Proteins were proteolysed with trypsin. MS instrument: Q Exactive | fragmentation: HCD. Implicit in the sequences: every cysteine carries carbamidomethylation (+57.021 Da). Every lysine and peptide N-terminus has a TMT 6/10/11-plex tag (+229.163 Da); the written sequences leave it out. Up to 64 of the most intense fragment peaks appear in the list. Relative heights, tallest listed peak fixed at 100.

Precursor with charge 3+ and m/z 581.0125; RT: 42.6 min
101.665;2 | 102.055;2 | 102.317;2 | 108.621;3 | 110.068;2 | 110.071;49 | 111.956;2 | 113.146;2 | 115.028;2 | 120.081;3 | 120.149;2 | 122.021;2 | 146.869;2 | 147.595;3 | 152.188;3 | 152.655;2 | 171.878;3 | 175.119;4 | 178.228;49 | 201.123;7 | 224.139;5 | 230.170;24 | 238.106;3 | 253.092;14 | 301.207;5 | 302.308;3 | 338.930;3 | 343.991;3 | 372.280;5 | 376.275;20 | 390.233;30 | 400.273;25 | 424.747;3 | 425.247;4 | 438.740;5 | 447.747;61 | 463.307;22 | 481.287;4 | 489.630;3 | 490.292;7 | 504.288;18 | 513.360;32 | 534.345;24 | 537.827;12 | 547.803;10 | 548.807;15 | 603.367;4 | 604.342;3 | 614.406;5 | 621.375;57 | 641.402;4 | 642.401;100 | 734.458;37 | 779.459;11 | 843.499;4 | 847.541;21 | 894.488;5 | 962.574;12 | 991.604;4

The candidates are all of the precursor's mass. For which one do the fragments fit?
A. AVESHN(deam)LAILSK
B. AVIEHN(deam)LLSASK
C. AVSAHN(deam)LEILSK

B, i.e. AVIEHN(deam)LLSASK. Ion types: b and y; matched: 4 for A, 17 for B and 4 for C.

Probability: 0.99
Peak labels: Imm-E (102.055) | Imm-H (110.071) | internal-LS (201.123) | tag ion (230.170) | internal-HN(deam) (253.092) | b1 (301.207) | a2 (372.280) | y1 (376.275) | b5^2 (390.233) | b2 (400.273) | b6-H2O^2 (438.740) | b6^2 (447.747) | y2 (463.307) | b7^2 (504.288) | b3 (513.360) | y3 (534.345) | y4-H2O (603.367) | b9^2 (604.342) | a4 (614.406) | y4 (621.375) | b4 (642.401) | y5 (734.458) | b5 (779.459) | y6 (847.541) | b6 (894.488) | y7 (962.574)